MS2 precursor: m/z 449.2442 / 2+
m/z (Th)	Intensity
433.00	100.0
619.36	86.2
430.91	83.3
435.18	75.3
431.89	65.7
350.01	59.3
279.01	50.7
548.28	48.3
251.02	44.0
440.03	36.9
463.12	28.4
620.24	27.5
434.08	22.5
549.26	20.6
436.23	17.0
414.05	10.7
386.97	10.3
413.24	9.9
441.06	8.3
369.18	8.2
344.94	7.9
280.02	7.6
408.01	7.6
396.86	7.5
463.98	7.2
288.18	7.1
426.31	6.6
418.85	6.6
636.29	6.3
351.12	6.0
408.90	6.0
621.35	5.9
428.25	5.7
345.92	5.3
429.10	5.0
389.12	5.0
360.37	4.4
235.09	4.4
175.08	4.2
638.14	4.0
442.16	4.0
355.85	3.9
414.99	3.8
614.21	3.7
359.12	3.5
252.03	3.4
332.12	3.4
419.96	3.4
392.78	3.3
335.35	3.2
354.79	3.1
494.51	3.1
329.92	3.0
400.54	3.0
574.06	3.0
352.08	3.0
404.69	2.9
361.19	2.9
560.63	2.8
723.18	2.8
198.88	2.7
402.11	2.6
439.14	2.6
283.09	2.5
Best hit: DYAIFLR (confident)
Mods: none | Calculated monoisotopic mass: 896.4756 Da | Precursor mass error: -2.0 ppm | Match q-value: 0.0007 | Neutral mass: 896.474 Da | Order not fixed by the main ion series: D1-Y2
Interpreted peaks:
* 175.08 = y1+
* 288.18 = y2+
* 435.18 = y3+
* 548.28 = y4+
* 619.36 = y5+
* 279.01 = b2+
* 350.01 = b3+
* 463.12 = b4+
* 332.12 = b3-H2O+
* 251.02 = a2+
* 440.03 = p-H2O++
* 351.12 = b3+ isotope
* 436.23 = y3+ isotope
* 463.98 = b4+ isotope
* 549.26 = y4+ isotope
* 620.24 = y5+ isotope

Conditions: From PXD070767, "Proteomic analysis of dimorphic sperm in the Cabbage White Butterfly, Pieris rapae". Material from Pieris rapae rapae was analysed. Experimental condition: health: wild-caught adult male. The enzyme used for digestion was trypsin. Data were collected with CID fragmentation on Orbitrap Fusion Lumos. Fragments were measured at unit resolution, so match them within 0.5 m/z.